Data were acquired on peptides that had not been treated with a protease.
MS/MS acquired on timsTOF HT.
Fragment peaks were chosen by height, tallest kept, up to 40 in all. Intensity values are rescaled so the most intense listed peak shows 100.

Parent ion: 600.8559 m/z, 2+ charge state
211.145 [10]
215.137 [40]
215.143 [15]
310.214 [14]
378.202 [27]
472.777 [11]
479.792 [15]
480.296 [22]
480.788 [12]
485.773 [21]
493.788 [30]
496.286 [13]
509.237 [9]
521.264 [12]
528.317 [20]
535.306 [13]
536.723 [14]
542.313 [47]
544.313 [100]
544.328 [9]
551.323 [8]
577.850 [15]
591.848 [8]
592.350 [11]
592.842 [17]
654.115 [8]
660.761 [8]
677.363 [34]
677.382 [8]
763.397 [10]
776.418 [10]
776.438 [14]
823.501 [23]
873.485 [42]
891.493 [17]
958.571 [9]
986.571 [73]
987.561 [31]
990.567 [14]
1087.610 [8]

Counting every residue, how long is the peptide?
Peptide length = 10 residues.

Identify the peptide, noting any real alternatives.
LPVKKQEYPV
Chance of being right: 99%
Next best: -

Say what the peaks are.
215.137  y2
378.202  y3
763.397  y6
891.493  y7
990.567  y8
1087.610  y9
544.313  y9²⁺
211.145  b2
310.214  b3
823.501  b7
986.571  b8
493.788  b8²⁺
542.313  b9²⁺
873.485  y7-H2O
535.306  y9-H2O²⁺
958.571  a8
591.848  precursor-H2O²⁺
592.350  precursor-NH3²⁺

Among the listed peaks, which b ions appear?
b2, b3, b7, b8 and b9.